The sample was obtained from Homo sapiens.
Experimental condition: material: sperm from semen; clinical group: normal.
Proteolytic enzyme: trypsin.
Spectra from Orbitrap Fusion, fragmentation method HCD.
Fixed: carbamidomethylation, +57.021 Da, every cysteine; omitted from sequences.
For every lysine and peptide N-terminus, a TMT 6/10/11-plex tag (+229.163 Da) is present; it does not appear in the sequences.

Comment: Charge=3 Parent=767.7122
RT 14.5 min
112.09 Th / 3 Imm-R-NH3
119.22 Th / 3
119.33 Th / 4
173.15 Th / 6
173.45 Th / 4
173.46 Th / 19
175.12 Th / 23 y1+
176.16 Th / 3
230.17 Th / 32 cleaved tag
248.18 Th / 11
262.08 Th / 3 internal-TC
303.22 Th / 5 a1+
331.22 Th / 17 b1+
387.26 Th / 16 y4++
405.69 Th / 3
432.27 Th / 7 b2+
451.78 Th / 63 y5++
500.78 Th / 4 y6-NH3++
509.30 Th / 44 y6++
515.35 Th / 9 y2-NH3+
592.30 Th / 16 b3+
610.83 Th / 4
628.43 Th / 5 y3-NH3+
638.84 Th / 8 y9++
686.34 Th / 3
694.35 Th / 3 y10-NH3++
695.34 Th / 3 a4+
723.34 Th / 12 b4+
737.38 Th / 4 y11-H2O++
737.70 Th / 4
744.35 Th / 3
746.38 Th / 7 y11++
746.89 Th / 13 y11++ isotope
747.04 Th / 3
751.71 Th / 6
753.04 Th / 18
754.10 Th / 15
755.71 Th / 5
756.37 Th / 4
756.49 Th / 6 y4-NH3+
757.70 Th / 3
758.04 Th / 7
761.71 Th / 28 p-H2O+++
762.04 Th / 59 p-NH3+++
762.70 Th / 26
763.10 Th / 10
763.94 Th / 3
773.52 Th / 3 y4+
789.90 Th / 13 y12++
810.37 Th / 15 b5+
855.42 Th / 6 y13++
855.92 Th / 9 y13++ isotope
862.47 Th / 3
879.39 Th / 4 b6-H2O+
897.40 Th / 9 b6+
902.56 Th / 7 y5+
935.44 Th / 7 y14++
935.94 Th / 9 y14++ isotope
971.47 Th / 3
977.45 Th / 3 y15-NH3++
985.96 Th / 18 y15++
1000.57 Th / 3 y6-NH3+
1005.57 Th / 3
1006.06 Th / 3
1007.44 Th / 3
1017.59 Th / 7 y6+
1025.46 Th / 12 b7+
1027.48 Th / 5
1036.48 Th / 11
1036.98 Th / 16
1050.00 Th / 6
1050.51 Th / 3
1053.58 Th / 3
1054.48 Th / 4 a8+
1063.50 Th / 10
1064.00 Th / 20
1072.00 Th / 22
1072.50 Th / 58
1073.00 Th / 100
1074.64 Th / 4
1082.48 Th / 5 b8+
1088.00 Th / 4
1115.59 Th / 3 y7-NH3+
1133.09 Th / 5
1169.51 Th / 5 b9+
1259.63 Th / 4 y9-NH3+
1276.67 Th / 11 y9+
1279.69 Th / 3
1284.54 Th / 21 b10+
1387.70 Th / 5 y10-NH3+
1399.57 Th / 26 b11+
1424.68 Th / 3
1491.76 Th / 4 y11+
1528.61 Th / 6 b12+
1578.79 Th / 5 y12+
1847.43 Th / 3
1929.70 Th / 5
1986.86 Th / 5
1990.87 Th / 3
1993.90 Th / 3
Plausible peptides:
  TTCMSSQGSDDEQIKR, secure, 99%
Calculated monoisotopic mass: 2300.1142 Da | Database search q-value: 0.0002 | Species: Homo sapiens | Measured neutral mass: 2300.115 Da